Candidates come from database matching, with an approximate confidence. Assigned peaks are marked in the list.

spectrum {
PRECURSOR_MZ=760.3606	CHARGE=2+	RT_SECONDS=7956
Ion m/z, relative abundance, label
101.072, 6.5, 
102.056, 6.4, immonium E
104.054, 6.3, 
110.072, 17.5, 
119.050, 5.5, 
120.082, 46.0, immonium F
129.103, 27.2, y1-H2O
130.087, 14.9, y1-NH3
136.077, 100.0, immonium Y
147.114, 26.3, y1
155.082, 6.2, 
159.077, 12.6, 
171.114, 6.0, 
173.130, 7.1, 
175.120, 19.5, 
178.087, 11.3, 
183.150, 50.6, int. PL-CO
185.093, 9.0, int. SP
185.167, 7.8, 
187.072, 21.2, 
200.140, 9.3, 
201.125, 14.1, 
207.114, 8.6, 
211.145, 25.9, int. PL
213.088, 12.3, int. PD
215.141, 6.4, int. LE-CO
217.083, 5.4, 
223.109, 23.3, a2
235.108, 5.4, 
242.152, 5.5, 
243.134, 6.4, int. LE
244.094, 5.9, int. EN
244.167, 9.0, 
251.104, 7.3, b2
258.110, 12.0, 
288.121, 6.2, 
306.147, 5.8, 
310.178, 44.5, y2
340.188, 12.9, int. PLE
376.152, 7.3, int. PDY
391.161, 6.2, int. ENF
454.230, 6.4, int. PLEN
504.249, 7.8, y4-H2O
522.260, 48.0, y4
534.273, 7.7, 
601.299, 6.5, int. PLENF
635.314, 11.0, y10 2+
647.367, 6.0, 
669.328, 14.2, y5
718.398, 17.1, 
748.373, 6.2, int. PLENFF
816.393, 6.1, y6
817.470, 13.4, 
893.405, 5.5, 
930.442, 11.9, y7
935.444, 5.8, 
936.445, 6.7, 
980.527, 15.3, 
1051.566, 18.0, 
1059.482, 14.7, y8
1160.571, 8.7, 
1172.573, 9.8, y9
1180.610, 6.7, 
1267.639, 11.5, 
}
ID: YSPLENFFPDYK
Match probability: 99%
Mods: none
Formula: C74H98N14O21
Calculated monoisotopic mass: 1518.7031 Da
Precursor error: +2.3 ppm
Matched intensity: 64%
Bonds covered: 9 of 11
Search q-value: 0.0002
From protein: Guanine nucleotide-binding protein subunit alpha (GPA2, A0A1D8PJG1)
Protein positions: 431-442
Organism: Candida albicans
Observed mass: 1518.707 Da

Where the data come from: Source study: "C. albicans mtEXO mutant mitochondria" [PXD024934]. organism=Candida albicans. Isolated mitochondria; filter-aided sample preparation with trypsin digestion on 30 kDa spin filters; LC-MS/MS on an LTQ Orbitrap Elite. Experimental condition: material: isolated mitochondria; extract: FASP trypsin digest. Proteolysis: trypsin. Instrument: LTQ Orbitrap Elite, HCD.